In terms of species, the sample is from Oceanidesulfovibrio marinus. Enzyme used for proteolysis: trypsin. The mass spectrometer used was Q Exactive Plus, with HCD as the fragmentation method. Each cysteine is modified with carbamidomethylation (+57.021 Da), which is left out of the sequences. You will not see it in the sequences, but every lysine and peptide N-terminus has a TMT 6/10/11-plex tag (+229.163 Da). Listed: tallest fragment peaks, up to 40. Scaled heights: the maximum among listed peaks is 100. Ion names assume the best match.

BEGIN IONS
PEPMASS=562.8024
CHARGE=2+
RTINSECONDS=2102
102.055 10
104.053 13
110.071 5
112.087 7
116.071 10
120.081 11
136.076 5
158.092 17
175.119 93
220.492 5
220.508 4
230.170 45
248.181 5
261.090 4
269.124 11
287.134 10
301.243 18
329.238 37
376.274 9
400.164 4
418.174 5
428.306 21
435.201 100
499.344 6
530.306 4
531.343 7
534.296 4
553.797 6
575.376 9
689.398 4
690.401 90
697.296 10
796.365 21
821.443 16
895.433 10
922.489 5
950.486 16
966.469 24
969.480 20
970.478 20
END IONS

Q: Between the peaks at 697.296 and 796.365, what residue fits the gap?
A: The separation is 99.069, consistent with valine (V) at residue mass 99.068.

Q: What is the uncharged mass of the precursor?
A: It is 1123.590 Da, since (m/z − 1.00728) × 2 gives that value.

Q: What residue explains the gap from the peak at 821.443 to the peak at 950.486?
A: Observed 129.043, residue mass 129.043, matched to glutamate (E).

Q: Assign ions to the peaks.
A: [(175.12, "y1 +R"), (435.20, "y3 +ME"), (697.30, "y5 +FD"), (796.37, "y6 +V"), (329.24, "b1 +V"), (428.31, "b2 +V"), (575.38, "b3 +F"), (690.40, "b4 +D"), (821.44, "b5 +M"), (950.49, "b6 +E"), (158.09, "y1-17"), (287.13, "y2-17"), (418.17, "y3-17"), (301.24, "a1"), (922.49, "a6"), (553.80, "precursor-18^2"), (261.09, "internal-ME"), (102.06, "immonium E"), (104.05, "immonium M"), (112.09, "immonium R-17"), (120.08, "immonium F"), (230.17, "whole tag")]

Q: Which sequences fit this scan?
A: VVFDMER (confidence 99%)

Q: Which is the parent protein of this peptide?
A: (Fe-S)-binding protein (DQK91_07080, A0A6P1ZIN7), residues 125 to 131.

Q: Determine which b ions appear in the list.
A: b1, b2, b3, b4, b5 and b6.

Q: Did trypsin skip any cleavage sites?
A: No missed sites.